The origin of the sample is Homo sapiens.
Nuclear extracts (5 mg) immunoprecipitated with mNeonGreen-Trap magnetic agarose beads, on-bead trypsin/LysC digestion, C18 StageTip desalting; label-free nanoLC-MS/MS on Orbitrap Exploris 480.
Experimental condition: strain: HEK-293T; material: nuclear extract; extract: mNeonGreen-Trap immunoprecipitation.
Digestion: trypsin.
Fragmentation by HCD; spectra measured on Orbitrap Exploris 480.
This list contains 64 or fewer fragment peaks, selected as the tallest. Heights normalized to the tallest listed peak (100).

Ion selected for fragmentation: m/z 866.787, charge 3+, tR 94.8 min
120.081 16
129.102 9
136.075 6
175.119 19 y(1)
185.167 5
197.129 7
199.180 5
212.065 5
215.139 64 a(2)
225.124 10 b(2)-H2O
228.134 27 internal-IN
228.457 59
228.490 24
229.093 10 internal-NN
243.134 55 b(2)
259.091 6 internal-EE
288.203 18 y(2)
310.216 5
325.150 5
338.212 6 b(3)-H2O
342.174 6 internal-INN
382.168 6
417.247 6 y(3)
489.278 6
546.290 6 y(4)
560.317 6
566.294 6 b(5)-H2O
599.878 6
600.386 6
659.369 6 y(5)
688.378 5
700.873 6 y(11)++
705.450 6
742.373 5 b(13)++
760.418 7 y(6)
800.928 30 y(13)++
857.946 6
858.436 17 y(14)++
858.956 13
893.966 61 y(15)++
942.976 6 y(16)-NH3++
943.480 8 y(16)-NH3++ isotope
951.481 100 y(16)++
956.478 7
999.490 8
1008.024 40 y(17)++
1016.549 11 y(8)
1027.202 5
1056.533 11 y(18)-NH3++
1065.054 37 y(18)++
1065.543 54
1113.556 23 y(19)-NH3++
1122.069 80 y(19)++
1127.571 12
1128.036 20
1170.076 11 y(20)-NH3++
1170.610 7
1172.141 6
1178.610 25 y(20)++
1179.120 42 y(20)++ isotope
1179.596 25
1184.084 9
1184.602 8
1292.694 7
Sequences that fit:
  ELINNLDADSLREVQQTLEELR [99%]
Modified residues: none
Chemical formula: C109H184N32O41
Precursor neutral mass: 2597.339 Da
Residues the ladder does not order: E1-L2, S10-L11, R12-E13